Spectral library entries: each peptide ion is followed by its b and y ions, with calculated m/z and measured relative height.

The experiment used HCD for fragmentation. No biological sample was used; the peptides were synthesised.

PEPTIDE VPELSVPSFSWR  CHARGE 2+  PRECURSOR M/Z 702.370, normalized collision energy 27
  [175.119, 20] y1
  [197.128, 110] b2
  [326.171, 170] b3
  [390.195, 20] y6++
  [439.255, 110] b4
  [448.230, 20] y3
  [526.287, 160] b5
  [625.356, 90] b6
  [652.835, 529] y11++
  [682.331, 30] y5
  [779.383, 999] y6
  [878.452, 140] y7
  [965.484, 330] y8
  [1078.568, 170] y9
  [1207.611, 140] y10
  [1304.663, 20] y11

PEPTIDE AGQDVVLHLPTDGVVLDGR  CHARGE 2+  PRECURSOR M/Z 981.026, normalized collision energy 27
  [175.119, 80] y1
  [232.140, 539] y2
  [347.167, 210] y3
  [372.151, 70] b4
  [460.251, 60] y4
  [471.220, 130] b5
  [570.288, 120] b6
  [683.372, 160] b7
  [696.386, 70] y13++
  [715.410, 340] y7
  [745.920, 60] y14++
  [795.454, 90] y15++
  [820.431, 440] b8
  [916.997, 60] y17++
  [933.515, 679] b9
  [1028.537, 999] y10
  [1030.568, 100] b10
  [1141.621, 480] y11
  [1246.643, 170] b12
  [1278.680, 370] y12
  [1391.764, 210] y13
  [1490.833, 90] y14
  [1729.912, 120] b17

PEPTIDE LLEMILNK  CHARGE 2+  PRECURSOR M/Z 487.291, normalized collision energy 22
  [147.113, 20] y1
  [227.175, 400] b2
  [261.156, 50] y2
  [356.218, 80] b3
  [374.240, 60] y3
  [430.749, 40] y7++
  [600.343, 30] b5
  [618.364, 180] y5
  [713.427, 10] b6
  [747.407, 999] y6
  [860.491, 160] y7

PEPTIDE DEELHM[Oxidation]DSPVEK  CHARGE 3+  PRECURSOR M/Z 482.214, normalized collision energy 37
  [147.113, 821] y1
  [236.642, 289] y4++
  [245.077, 644] b2
  [276.155, 866] y2
  [374.119, 89] b3
  [375.224, 311] y3
  [472.277, 999] y4
  [479.719, 621] y8++
  [536.261, 178] y9++
  [559.309, 466] y5
  [600.782, 44] y10++
  [674.336, 289] y6
  [821.371, 200] y7
  [958.430, 44] y8
  [973.357, 22] b8

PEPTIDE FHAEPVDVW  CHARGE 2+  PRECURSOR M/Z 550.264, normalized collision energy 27
  [205.097, 999] y1
  [285.135, 110] b2
  [291.637, 10] b5++
  [304.166, 150] y2
  [341.171, 20] b6++
  [356.172, 80] b3
  [398.685, 70] b7++
  [448.219, 40] b8++
  [485.214, 340] b4
  [518.261, 10] y4
  [582.267, 50] b5
  [615.314, 20] y5
  [681.336, 100] b6
  [796.362, 759] b7
  [895.431, 929] b8

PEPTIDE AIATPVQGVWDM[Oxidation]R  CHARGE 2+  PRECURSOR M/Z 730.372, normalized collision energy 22
  [175.119, 20] y1
  [185.128, 220] b2
  [256.166, 230] b3
  [322.154, 110] y2
  [357.213, 589] b4
  [437.181, 60] y3
  [454.266, 10] b5
  [552.269, 849] y9++
  [553.334, 50] b6
  [602.793, 500] y10++
  [623.261, 170] y4
  [638.311, 210] y11++
  [681.393, 80] b7
  [694.853, 20] y12++
  [722.329, 40] y5
  [738.414, 20] b8
  [779.350, 220] y6
  [837.483, 60] b9
  [907.409, 130] y7
  [1006.477, 40] y8
  [1023.562, 20] b10
  [1103.530, 999] y9
  [1138.589, 20] b11
  [1204.578, 90] y10
  [1275.615, 100] y11

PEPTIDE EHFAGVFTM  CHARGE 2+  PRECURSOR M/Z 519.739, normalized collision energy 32
  [150.058, 809] y1
  [251.106, 879] y2
  [267.109, 350] b2
  [321.156, 20] b6++
  [398.174, 40] y3
  [414.177, 300] b3
  [445.214, 30] b8++
  [455.218, 10] y8++
  [485.214, 100] b4
  [542.236, 310] b5
  [641.304, 999] b6
  [788.373, 480] b7
  [889.420, 90] b8

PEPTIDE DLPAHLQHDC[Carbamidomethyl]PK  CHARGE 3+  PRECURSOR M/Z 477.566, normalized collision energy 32
  [147.113, 53] y1
  [229.118, 123] b2
  [244.166, 228] y2
  [328.645, 35] y5++
  [404.196, 210] y3
  [449.216, 53] y7++
  [517.745, 683] y8++
  [519.223, 123] y4
  [553.264, 368] y9++
  [601.790, 999] y10++
  [656.282, 210] y5
  [784.341, 175] y6
  [897.425, 263] y7
  [1034.484, 53] y8
  [1105.521, 18] y9

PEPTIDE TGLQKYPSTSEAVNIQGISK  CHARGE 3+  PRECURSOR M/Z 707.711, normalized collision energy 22
  [147.113, 95] y1
  [234.145, 380] y2
  [272.160, 95] b3
  [400.219, 95] b4
  [404.250, 285] y4
  [429.756, 95] y8++
  [465.274, 48] y9++
  [528.314, 48] b5
  [532.309, 333] y5
  [596.796, 428] b11++
  [632.314, 999] b12++
  [645.393, 285] y6
  [681.849, 285] b13++
  [691.377, 285] b6
  [715.878, 95] y14++
  [738.870, 238] b14++
  [759.436, 904] y7
  [795.412, 190] b15++
  [858.504, 523] y8
  [861.457, 95] y16++
  [875.462, 48] b8
  [887.952, 48] b17++
  [925.486, 95] y17++
  [929.541, 380] y9
  [944.494, 143] b18++
  [976.510, 95] b9
  [1058.584, 95] y10
  [1145.616, 95] y11
  [1192.584, 48] b11
  [1263.622, 95] b12